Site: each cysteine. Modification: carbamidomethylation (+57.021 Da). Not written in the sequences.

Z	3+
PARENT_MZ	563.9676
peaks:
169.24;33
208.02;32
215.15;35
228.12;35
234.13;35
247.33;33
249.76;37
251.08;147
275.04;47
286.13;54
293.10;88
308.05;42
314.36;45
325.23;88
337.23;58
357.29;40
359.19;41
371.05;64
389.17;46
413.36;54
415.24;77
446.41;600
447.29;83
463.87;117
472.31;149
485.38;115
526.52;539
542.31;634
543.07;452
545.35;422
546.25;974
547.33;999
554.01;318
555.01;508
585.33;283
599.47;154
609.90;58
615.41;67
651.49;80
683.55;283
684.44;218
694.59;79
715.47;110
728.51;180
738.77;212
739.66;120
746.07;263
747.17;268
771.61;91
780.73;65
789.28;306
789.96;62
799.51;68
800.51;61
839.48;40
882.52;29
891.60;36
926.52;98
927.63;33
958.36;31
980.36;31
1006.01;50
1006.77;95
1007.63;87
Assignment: (+26)-LGQM(ox)IVDYENPLKK (80%)
Observed mass: 1688.881 Da
Peak annotations: {"169.24": "a2", "325.23": "b3", "446.41": "y7^2", "472.31": "b4", "485.38": "y4", "546.25": "b9^2", "585.33": "b5", "599.47": "y5", "609.90": "y10^2", "683.55": "y11^2", "728.51": "y6", "799.51": "b7", "891.60": "y7"}

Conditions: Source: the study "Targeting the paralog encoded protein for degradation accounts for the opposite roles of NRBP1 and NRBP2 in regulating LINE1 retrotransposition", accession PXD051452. Sample: Homo sapiens. Digestion enzyme: trypsin. Expect fragment mass errors of up to 0.5 m/z.